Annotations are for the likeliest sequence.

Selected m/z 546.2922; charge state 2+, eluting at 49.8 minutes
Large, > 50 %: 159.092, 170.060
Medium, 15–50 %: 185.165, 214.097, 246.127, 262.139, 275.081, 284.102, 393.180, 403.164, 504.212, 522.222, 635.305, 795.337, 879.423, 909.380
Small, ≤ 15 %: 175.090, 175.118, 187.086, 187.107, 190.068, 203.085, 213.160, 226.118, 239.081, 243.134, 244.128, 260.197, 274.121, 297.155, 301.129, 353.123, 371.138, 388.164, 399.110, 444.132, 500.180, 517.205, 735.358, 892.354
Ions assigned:
185.165 → a2
213.160 → b2
260.197 → y2
735.358 → y6
879.423 → y8
Proposed peptides:
#1 VLGSC[+57.0215]SDILK, probability 90%
Modifications: carbamidomethylation on C5; Elemental formula: C46H82N12O16S; Backbone bonds with an ion: 3 of 9; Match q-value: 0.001; Neutral mass: 1090.570 Da; Residues the ladder does not order: V1-L2, G3-S4, C5-I8, L9-K10

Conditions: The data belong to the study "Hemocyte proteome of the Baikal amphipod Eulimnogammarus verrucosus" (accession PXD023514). Experimental condition: organism: Eulimnogammarus verrucosus; material: hemocytes. The digestion used trypsin. These spectra were measured on Q Exactive.